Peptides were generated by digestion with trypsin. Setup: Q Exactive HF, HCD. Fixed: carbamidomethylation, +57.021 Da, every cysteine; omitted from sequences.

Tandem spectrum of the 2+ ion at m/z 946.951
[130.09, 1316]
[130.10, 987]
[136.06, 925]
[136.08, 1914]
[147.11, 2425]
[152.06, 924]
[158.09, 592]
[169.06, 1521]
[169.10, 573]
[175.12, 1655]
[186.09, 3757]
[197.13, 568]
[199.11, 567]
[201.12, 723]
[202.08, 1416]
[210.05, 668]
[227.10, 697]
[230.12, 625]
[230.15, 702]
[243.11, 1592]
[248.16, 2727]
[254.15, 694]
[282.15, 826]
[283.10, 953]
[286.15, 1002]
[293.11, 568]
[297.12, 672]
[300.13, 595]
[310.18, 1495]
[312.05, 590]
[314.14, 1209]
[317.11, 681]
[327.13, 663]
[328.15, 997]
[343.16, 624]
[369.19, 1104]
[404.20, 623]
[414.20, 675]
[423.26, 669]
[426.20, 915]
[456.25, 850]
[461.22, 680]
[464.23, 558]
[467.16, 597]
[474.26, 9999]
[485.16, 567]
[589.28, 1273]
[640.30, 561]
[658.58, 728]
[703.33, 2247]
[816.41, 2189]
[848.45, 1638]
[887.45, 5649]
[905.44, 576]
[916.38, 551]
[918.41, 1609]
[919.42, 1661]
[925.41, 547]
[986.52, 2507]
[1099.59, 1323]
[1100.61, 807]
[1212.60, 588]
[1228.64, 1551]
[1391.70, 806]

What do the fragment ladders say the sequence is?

The precursor has m/z 946.951 and charge 2+, which gives a neutral mass of 1891.887 Da.

Beginning at water plus a proton (19.018), read the y ions from the C-terminus:
y1 147.11: +128.09 = K
y2 248.16: +101.05 = T
y4 474.26: +226.10 = perhaps E + P (order unknown)
y5 589.28: +115.02 = D
y6 703.33: +114.05 = N
y7 816.41: +113.08 = L/I
y8 887.45: +71.04 = A
y9 986.52: +99.07 = V
y10 1099.59: +113.07 = L/I
y11 1228.64: +129.05 = E
y12 1391.70: +163.06 = Y
Last y ion to MH+: 501.19 = a gap, not read here

b-ion series, N-terminus onward, starting at 1.007 (a proton):
b2 186.09: +185.08 = perhaps A + N, or G + Q (order unknown)
b3 300.13: +114.04 = N

Given the precursor mass, the b ion at 300.13 and the y ion at 1391.70 break bonds that are 202.07 apart: perhaps A + M, or D + S (order unknown)

These steps get as far as [185.08 Da]N[202.07 Da]YELVALND[226.10 Da]TK, leaving the gaps open. Any L could be I.

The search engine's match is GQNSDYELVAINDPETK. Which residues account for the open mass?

Gap 185.08 -> GQ (185.080)
Gap 202.07 -> SD (202.059)
Gap 226.10 -> PE (226.095)
Whole peptide: calculated 1891.880 Da, measured 1891.887.

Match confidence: 0.99
Labelled peaks: 130.09 is y1-NH3 | 136.08 is immonium Y | 147.11 is y1 | 158.09 is a2 | 169.06 is b2-NH3 | 186.09 is b2 | 199.11 is PE-CO internal | 202.08 is NS internal | 227.10 is PE internal | 230.15 is y2-H2O | 243.11 is QN internal | 248.16 is y2 | 283.10 is b3-NH3 | 293.11 is YE internal | 300.13 is b3 | 317.11 is NSD internal | 327.13 is NDP internal | 328.15 is PET internal | 343.16 is IND internal | 414.20 is AIND internal | 456.25 is y4-H2O | 474.26 is y4 | 485.16 is b5-NH3 | 589.28 is y5 | 703.33 is y6 | 816.41 is y7 | 887.45 is y8 | 986.52 is y9 | 1099.59 is y10 | 1228.64 is y11 | 1391.70 is y12